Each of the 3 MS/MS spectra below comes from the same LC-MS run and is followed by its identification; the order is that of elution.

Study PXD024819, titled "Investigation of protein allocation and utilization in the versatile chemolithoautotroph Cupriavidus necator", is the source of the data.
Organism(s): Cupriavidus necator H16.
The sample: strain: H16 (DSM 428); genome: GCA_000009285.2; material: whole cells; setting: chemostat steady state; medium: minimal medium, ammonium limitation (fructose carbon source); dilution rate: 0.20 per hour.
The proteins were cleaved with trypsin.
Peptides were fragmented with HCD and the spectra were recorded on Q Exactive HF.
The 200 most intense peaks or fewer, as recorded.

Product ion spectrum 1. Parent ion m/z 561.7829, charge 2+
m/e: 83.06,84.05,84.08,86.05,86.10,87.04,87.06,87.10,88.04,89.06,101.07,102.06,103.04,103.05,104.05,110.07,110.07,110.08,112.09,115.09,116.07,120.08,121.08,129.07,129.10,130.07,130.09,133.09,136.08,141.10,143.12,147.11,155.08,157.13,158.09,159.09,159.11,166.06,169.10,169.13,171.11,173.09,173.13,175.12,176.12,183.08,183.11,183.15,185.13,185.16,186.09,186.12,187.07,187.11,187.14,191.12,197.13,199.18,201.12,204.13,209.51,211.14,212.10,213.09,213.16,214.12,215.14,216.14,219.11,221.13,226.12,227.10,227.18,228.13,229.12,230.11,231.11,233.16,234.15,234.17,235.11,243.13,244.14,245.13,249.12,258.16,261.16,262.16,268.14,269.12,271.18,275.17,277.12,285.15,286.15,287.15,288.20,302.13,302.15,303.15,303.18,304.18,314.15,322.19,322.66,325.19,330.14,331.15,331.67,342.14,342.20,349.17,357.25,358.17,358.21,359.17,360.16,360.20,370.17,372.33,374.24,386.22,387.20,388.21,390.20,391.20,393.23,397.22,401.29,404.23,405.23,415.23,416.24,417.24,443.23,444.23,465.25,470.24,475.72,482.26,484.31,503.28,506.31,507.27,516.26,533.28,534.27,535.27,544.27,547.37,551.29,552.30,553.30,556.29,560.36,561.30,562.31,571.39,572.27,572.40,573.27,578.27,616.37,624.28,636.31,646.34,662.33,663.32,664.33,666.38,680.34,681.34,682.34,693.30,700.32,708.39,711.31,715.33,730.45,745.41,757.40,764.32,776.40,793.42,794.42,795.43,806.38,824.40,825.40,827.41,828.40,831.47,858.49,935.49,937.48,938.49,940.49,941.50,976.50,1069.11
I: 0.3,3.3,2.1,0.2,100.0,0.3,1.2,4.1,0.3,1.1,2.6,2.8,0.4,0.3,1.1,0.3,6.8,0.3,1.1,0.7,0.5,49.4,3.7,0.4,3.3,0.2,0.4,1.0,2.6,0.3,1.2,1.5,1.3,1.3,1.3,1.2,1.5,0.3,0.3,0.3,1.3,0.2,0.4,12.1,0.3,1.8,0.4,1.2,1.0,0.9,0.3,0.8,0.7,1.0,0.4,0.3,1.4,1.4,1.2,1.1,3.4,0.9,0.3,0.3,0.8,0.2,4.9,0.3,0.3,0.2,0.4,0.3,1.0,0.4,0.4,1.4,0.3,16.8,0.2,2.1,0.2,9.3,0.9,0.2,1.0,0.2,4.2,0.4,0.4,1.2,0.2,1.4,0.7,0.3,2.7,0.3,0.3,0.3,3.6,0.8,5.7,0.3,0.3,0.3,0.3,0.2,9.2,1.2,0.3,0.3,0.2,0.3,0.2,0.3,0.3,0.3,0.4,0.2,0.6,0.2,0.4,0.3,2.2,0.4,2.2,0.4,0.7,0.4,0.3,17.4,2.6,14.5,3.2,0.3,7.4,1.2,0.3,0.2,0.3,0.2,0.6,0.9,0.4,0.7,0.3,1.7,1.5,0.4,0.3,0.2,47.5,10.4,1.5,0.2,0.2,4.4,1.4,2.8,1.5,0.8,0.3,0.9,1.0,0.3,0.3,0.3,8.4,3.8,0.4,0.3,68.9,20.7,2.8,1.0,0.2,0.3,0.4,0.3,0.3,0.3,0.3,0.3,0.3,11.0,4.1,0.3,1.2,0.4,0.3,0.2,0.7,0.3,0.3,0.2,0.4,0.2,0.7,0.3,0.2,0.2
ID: (-17.03)-QAFIEFTQR
Match probability: 99%
Chemical formula: C52H75N13O15
Theoretical neutral mass: 1121.5506 Da
Protein: UDP-N-acetylmuramate--L-alanine ligase (murC, Q0K6M5)
Measured neutral mass: 1121.551 Da
Fragment matches: 84.05 a1; 86.10 L/I immonium; 87.10 L/I immonium 13C; 101.07 Q immonium; 102.06 E immonium; 112.09 R-NH3 immonium; 120.08 F immonium; 121.08 F immonium 13C; 155.08 a2; 158.09 y1-NH3; 175.12 y1; 176.12 y1 13C; 183.08 b2; 191.12 internal-AF-CO; 212.10 internal-TQ-H2O; 215.14 internal-IE-CO; 216.14 internal-IE-CO 13C; 219.11 internal-AF; 221.13 internal-FT-CO; 230.11 internal-TQ; 231.11 internal-FT-H2O; 233.16 internal-FI-CO; 234.17 internal-FI-CO 13C; 243.13 internal-IE; 244.14 internal-IE 13C; 249.12 internal-FT; 261.16 internal-FI; 262.16 internal-FI 13C; 277.12 internal-EF; 286.15 y2-NH3; 287.15 y2-NH3 13C; 302.15 a3; 303.15 a3 13C; 303.18 y2; 304.18 y2 13C; 330.14 b3; 331.15 b3 13C; 331.67 y5-H2O++; 386.22 y3-H2O; 387.20 y3-NH3; 388.21 y6-H2O++; 390.20 internal-FIE; 391.20 internal-FIE 13C; 397.22 y6++; 404.23 y3; 405.23 y3 13C; 415.23 a4; 416.24 a4 13C; 417.24 a4 13C2; 443.23 b4; 444.23 b4 13C; 533.28 y4-H2O; 534.27 y4-NH3; 535.27 y4-NH3 13C; 551.29 y4; 552.30 y4 13C; 553.30 y4 13C2; 572.27 b5; 573.27 b5 13C; 662.33 y5-H2O; 663.32 y5-H2O 13C; 664.33 y5-H2O 13C2; 680.34 y5; 681.34 y5 13C; 682.34 y5 13C2; 776.40 y6-NH3; 793.42 y6; 794.42 y6 13C; 795.43 y6 13C2; 940.49 y7; 941.50 y7 13C

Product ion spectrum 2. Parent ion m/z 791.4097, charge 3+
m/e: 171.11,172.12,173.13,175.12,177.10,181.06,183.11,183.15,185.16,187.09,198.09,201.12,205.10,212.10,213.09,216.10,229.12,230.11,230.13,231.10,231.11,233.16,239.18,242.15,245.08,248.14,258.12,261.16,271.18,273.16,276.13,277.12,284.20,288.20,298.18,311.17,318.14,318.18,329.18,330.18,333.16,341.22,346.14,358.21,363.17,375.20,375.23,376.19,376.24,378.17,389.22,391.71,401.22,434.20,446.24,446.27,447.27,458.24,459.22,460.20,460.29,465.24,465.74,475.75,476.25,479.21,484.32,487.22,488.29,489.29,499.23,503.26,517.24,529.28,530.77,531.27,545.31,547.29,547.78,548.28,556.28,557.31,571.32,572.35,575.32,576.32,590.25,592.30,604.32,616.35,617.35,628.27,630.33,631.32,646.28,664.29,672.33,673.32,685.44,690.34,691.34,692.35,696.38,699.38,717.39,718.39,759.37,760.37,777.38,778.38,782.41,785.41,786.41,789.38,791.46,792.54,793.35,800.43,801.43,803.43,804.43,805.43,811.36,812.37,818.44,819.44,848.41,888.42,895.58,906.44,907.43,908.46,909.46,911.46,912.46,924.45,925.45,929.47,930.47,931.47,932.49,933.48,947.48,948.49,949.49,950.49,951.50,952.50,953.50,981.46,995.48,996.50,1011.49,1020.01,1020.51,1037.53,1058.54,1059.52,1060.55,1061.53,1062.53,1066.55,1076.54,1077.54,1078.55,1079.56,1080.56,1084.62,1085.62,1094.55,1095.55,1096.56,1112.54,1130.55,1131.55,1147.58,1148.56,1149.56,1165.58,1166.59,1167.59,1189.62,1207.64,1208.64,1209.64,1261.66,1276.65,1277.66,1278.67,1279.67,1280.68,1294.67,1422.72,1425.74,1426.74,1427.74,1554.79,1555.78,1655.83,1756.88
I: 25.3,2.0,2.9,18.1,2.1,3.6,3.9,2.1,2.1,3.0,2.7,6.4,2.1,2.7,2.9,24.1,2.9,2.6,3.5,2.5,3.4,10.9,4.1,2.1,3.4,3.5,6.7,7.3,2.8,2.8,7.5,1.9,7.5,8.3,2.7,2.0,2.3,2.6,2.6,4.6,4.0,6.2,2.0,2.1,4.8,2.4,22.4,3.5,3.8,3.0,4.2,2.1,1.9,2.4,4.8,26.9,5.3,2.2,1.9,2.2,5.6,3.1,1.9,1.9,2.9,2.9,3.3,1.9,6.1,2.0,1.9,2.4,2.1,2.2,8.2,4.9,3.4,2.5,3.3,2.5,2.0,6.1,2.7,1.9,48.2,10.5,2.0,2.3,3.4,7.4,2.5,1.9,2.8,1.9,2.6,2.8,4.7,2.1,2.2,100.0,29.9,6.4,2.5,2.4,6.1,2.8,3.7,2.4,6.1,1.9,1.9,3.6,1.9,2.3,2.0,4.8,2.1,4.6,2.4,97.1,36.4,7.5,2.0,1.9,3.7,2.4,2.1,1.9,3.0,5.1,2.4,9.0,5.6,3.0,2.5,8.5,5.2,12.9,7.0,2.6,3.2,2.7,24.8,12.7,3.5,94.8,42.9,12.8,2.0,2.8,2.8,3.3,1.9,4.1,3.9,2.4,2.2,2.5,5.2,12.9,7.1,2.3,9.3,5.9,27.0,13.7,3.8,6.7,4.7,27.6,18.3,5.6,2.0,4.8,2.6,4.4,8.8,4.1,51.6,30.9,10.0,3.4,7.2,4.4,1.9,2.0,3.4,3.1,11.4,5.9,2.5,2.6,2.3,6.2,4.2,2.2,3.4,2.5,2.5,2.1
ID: AVLGFQTTEFLSQFLDEASLR
Match probability: 99%
Chemical formula: C108H166N26O34
Theoretical neutral mass: 2371.2060 Da
Protein: IclR family transcriptional regulator (H16_A2154, Q0K9S0)
Measured neutral mass: 2371.207 Da
Fragment matches: 171.11 b2; 172.12 b2 13C; 173.13 internal-LS-CO; 175.12 y1; 177.10 internal-GF-CO; 183.11 internal-LS-H2O; 198.09 internal-SQ-H2O; 201.12 internal-LS; 205.10 internal-GF; 212.10 internal-QT-H2O; 213.09 internal-TE-H2O; 216.10 internal-SQ; 229.12 internal-LD; 230.11 internal-QT; 231.10 internal-TE; 233.16 internal-FL-CO; 245.08 internal-DE; 248.14 internal-FQ-CO; 261.16 internal-FL; 271.18 y2-NH3; 276.13 internal-FQ; 277.12 internal-EF; 284.20 b3; 288.20 y2; 311.17 internal-LSQ-H2O; 318.18 internal-LGF; 329.18 internal-LSQ; 333.16 internal-GFQ; 341.22 b4; 358.21 y3-NH3; 363.17 internal-SQF; 375.23 y3; 376.19 internal-FLD; 376.24 y3 13C; 378.17 internal-TEF; 389.22 internal-QFL; 434.20 internal-GFQT; 446.24 internal-LGFQ; 446.27 y4; 447.27 y4 13C; 460.20 internal-QTTE; 460.29 a5; 475.75 y8++; 476.25 internal-FLSQ; 479.21 internal-TTEF; 488.29 b5; 489.29 b5 13C; 530.77 y9-H2O++; 531.27 y9-H2O++ 13C; 557.31 y5-H2O; 575.32 y5; 576.32 y5 13C; 616.35 b6; 617.35 b6 13C; 631.32 y11-NH3++; 672.33 y6-H2O; 673.32 y6-NH3; 690.34 y6; 691.34 y6 13C; 692.35 y6 13C2; 699.38 b7-H2O; 717.39 b7; 718.39 b7 13C; 785.41 precursor-H2O+++; 800.43 b8-H2O; 801.43 b8-H2O 13C; 803.43 y7; 804.43 y7 13C; 805.43 y7 13C2; 818.44 b8; 929.47 b9-H2O; 930.47 b9-H2O 13C; 932.49 y8-H2O; 947.48 b9; 948.49 b9 13C; 949.49 b9 13C2; 950.49 y8; 951.50 y8 13C; 952.50 y8 13C2; 953.50 y8 13C3; 1060.55 y9-H2O; 1061.53 y9-NH3; 1062.53 y9-NH3 13C; 1066.55 a10; 1076.54 b10-H2O; 1077.54 b10-H2O 13C; 1078.55 y9; 1079.56 y9 13C; 1080.56 y9 13C2; 1094.55 b10; 1095.55 b10 13C; 1096.56 b10 13C2; 1147.58 y10-H2O; 1148.56 y10-NH3; 1149.56 y10-NH3 13C; 1165.58 y10; 1166.59 y10 13C; 1167.59 y10 13C2; 1189.62 b11-H2O; 1207.64 b11; 1208.64 b11 13C; 1209.64 b11 13C2; 1276.65 b12-H2O; 1277.66 b12-H2O 13C; 1278.67 y11; 1279.67 y11 13C; 1280.68 y11 13C2; 1294.67 b12; 1422.72 b13; 1425.74 y12; 1426.74 y12 13C; 1427.74 y12 13C2; 1554.79 y13; 1555.78 y13 13C; 1655.83 y14; 1756.88 y15

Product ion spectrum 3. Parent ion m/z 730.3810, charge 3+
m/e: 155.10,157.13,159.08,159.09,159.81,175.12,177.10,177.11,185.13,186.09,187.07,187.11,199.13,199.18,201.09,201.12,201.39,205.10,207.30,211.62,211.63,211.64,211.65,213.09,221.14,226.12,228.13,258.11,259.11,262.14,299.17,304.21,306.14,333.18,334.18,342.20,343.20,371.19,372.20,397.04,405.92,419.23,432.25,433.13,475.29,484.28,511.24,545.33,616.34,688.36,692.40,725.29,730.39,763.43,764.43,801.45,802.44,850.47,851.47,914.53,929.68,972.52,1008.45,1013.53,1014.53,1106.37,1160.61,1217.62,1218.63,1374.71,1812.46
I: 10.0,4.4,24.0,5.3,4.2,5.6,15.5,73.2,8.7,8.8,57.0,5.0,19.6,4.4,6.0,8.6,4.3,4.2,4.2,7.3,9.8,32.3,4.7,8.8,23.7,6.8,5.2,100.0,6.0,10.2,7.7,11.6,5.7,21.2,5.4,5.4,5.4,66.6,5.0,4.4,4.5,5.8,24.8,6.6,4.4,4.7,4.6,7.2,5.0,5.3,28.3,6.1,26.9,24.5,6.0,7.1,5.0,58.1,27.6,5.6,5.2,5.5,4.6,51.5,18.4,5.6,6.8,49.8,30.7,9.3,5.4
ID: DAALIGQFGVGFYSAFIVADK
Match probability: 99%
Chemical formula: C104H153N23O29
Theoretical neutral mass: 2188.1205 Da
Protein: Chaperone protein HtpG (htpG, Q0K8D7)
Measured neutral mass: 2188.121 Da
Fragment matches: 157.13 internal-AL-CO; 159.08 a2; 177.10 internal-FG-CO; 185.13 internal-AL; 186.09 internal-GQ; 187.07 b2; 205.10 internal-FG; 258.11 b3; 259.11 b3 13C; 262.14 y2; 299.17 internal-IGQ; 306.14 internal-SAF; 333.18 y3; 334.18 y3 13C; 343.20 a4; 371.19 b4; 372.20 b4 13C; 419.23 internal-SAFI; 432.25 y4; 484.28 b5; 545.33 y5; 692.40 y6; 730.39 precursor+++; 763.43 y7; 764.43 y7 13C; 850.47 y8; 851.47 y8 13C; 972.52 b10; 1013.53 y9; 1014.53 y9 13C; 1160.61 y10; 1217.62 y11; 1218.63 y11 13C